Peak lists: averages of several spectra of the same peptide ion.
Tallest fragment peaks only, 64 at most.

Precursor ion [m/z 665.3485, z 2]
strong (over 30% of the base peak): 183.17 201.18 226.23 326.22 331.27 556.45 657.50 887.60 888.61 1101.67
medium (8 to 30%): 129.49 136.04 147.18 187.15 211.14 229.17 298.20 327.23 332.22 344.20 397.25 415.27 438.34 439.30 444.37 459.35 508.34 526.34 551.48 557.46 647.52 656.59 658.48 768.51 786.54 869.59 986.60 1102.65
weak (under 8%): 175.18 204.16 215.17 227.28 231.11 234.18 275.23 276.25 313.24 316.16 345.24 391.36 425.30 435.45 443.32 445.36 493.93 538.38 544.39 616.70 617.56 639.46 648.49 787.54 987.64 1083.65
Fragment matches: 147.18: y1, 201.18: a2, 211.14: b2-H2O, 229.17: b2, 234.18: y2, 313.24: y3-H2O, 316.16: a3, 326.22: b3-H2O, 331.27: y3, 344.20: b3, 415.27: a4, 425.30: b4-H2O, 435.45: y8-H2O(2+), 443.32: b4, 444.37: y8(2+), 459.35: y4, 493.93: y9(2+), 526.34: b5-H2O, 538.38: y5-H2O, 544.39: b5, 551.48: y10(2+), 556.45: y5, 557.46: y5 isotope, 639.46: y6-H2O, 656.59: parent-H2O(2+), 657.50: y6, 658.48: y6 isotope, 768.51: y7-H2O, 786.54: y7, 787.54: y7 isotope, 869.59: y8-H2O, 887.60: y8, 888.61: y8 isotope, 986.60: y9, 987.64: y9 isotope, 1083.65: y10-H2O, 1101.67: y10, 1102.65: y10 isotope
Plausible peptides: {"EVDVTETPKPSK": "confident, 99%"}
Mods: none
Elemental formula: C57H96N14O22
Calculated monoisotopic mass: 1328.6824 Da
Bonds covered: 10 of 11

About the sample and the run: The sample derives from Zea mays. Ions fragmented via HCD. Fragment tolerance: 0.5 m/z.